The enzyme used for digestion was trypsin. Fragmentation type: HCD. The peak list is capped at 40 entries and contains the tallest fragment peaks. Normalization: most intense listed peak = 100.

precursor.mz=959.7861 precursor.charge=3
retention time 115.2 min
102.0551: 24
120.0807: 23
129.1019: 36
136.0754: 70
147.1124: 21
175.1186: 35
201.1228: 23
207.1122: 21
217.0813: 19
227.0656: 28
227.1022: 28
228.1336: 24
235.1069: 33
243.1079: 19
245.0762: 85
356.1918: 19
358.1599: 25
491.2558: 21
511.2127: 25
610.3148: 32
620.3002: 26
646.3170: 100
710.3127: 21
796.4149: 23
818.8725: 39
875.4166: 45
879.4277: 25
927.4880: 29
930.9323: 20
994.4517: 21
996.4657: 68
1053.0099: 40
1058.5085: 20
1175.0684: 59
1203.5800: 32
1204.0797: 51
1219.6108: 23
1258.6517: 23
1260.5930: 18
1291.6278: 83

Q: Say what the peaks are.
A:
| m/z | ion |
|---|---|
| 175.12 | y(1) +R |
| 491.26 | y(4) +QST |
| 620.30 | y(5) +E |
| 879.43 | y(7) +MK |
| 994.45 | y(8) +D |
| 1291.63 | y(11) +PSL |
| 646.32 | y(11)(2+) |
| 818.87 | y(14)(2+) +ETD |
| 875.42 | y(15)(2+) +L |
| 996.47 | y(17)(2+) +NQ |
| 1053.01 | y(18)(2+) +L |
| 1175.07 | y(20)(2+) +PF |
| 1203.58 | y(21)(2+) +G |
| 1260.59 | y(22)(2+) +N |
| 245.08 | b(2) +ED |
| 358.16 | b(3) +L |
| 930.93 | y(16)-NH3(2+) |
| 227.07 | b(2)-H2O |
| 511.21 | b(5)-H2O |
| 102.06 | a(1) |
| 217.08 | a(2) |
| 201.12 | SL internal |
| 228.13 | LN internal |
| 243.11 | NQ internal |
| 356.19 | LNQ internal |
| 120.08 | imm. F |
| 1204.08 | y(21)(2+) iso1 |

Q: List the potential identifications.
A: {"EDLNGPFLNQLETDPSLDMKEQSTR": "99%"}